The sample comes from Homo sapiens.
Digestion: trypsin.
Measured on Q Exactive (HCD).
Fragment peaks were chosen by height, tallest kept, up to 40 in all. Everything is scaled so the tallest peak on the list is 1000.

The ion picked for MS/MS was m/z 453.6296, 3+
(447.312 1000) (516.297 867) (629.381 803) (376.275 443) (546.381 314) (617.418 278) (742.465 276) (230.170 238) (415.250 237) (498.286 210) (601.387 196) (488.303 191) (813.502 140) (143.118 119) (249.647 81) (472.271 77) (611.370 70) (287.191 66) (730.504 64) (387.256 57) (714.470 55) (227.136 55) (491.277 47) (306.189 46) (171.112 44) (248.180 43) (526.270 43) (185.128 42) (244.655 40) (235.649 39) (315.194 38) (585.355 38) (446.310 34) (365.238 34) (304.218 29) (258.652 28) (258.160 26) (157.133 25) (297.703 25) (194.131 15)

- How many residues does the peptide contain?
  A total of 9 residues.

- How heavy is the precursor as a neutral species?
  Multiplying (m/z − 1.00728) by 3 gives a neutral mass of 1357.867 Da.

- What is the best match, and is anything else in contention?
  [TMT6plex]-GQTLLAVAK[TMT6plex] - 99%

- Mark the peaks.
  143.118 [internal AV-CO] | 157.133 [internal LA-CO] | 171.112 [internal AV] | 185.128 [internal LA] | 230.170 [cleaved tag] | 287.191 [b1] | 376.275 [y1] | 387.256 [a2] | 415.250 [b2] | 447.312 [y2] | 488.303 [a3] | 498.286 [b3-H2O] | 516.297 [b3] | 546.381 [y3] | 601.387 [a4] | 611.370 [b4-H2O] | 617.418 [y4] | 629.381 [b4] | 714.470 [a5] | 730.504 [y5] | 742.465 [b5] | 813.502 [b6]

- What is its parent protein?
  Leucine-rich alpha-2-glycoprotein (LRG1, P02750), residues 337 to 345.